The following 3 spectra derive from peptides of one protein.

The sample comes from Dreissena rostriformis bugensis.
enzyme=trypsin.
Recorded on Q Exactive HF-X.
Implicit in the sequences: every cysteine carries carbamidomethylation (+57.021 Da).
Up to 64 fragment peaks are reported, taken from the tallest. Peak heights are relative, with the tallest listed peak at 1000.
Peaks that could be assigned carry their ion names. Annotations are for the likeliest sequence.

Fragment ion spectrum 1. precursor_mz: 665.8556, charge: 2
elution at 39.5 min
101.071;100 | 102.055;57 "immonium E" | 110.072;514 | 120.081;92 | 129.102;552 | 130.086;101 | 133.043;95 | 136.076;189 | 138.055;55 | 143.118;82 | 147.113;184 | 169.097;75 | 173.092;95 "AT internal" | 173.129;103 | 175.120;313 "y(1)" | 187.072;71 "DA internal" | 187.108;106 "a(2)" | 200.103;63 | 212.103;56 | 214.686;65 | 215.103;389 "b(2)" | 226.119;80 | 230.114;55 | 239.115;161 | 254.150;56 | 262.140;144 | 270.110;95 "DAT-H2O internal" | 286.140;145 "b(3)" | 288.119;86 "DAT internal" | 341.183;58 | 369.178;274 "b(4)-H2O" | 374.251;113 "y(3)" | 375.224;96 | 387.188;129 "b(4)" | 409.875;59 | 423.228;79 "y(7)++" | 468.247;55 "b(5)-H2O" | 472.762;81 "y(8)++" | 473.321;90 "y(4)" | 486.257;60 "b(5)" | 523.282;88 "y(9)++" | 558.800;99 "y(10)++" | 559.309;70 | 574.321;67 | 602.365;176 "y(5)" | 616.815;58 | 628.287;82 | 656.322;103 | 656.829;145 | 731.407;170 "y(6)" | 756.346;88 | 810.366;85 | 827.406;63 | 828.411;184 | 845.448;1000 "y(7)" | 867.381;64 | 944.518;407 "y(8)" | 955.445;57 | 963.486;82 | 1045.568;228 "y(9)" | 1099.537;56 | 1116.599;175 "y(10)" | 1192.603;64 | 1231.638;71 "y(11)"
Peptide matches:
#1 VDATVNEEVAKR - highly likely, 90%
Further peaks fit a co-eluting peptide: HTQNFQAQLDK, 2+, precursor 665.33. Ions: y(1) 147.11, b(2) 239.12, y(2) 262.14, y(3) 375.22, y(5) 574.32, b(5) 628.29, b(6) 756.35, b(8) 955.45, y(8) 963.49, y(10) 1192.60

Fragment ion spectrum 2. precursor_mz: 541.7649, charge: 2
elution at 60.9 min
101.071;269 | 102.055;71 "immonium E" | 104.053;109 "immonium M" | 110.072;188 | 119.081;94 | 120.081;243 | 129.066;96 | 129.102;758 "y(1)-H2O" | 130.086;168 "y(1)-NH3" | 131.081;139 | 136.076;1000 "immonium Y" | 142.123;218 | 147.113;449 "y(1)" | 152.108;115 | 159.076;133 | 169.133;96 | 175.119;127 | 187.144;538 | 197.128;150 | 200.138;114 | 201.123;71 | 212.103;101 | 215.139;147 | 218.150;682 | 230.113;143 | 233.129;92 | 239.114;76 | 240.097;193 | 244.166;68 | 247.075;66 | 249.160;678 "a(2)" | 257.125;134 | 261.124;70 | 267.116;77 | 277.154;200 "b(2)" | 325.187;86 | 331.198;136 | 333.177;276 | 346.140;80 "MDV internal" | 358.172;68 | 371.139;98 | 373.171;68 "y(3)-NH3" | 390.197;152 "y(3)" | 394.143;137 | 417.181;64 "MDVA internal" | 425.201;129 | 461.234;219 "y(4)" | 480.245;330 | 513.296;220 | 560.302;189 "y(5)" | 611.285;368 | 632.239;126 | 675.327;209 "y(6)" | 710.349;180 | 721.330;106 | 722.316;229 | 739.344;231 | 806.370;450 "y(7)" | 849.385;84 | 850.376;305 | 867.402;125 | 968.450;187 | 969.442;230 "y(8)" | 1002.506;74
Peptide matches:
#1 LYMDVANEK - almost certain, 99%

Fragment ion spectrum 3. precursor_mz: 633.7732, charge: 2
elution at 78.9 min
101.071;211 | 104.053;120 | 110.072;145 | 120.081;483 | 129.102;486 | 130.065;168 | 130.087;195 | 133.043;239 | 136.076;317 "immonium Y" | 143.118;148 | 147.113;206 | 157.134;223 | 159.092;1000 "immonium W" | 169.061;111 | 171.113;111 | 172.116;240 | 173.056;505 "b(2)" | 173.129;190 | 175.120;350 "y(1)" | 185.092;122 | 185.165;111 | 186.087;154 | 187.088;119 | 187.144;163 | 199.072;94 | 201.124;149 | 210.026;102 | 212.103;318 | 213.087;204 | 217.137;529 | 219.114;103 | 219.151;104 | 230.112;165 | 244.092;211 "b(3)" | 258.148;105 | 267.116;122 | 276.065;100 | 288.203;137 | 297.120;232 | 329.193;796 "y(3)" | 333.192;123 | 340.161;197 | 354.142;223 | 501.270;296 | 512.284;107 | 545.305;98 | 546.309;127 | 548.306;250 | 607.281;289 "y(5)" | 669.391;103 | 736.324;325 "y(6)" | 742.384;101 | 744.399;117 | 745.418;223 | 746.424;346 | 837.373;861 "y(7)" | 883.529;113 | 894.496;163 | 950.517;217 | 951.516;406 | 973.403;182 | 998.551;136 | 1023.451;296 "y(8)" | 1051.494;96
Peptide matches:
#1 DGAWTEYDGPR - almost certain, 99%

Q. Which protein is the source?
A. Protein disulfide-isomerase (DPMN_149511, A0A9D4J4R7, Dreissena polymorpha).

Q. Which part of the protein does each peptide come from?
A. VDATVNEEVAKR (123-134), DGAWTEYDGPR (148-158), LYMDVANEK (324-332).

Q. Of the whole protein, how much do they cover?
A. 32 of 649 residues, which is 5%.